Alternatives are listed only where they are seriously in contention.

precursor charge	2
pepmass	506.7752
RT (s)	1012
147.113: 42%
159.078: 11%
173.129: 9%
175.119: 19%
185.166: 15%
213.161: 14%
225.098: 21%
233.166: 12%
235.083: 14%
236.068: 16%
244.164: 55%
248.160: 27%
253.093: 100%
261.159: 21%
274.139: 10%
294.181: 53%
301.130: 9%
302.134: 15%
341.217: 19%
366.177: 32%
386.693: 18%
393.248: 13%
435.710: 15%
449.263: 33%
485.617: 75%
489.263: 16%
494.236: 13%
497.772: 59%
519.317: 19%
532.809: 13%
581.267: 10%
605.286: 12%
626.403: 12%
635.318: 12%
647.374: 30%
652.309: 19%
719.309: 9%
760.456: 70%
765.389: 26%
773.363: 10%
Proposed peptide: DHLQSALTK
Estimated confidence: 99%
PTMs: none; Calculated mass: 1011.5349 Da; Share of listed intensity explained: 53%; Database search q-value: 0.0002; Observed mass: 1011.536 Da; Order not shown by the fragments: none
Assigned peaks: 147.113 = y1, 159.078 = int. SA, 225.098 = a2, 235.083 = b2-18, 248.160 = y2, 253.093 = b2, 366.177 = b3, 449.263 = y8^2, 494.236 = b4, 497.772 = precursor-18^2, 519.317 = y5, 581.267 = b5, 647.374 = y6, 652.309 = b6, 760.456 = y7, 765.389 = b7

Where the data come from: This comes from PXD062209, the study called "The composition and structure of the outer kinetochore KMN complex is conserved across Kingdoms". Organism(s): Arabidopsis thaliana. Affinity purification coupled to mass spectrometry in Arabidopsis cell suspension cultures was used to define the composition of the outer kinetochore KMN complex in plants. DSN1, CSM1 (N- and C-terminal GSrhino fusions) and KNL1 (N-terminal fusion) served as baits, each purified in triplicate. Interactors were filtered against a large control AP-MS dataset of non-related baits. Recorded for this sample: material: cell suspension culture; extract: GSrhino affinity purification, on-bead digest. Digestion protease: trypsin. Recorded on Q Exactive.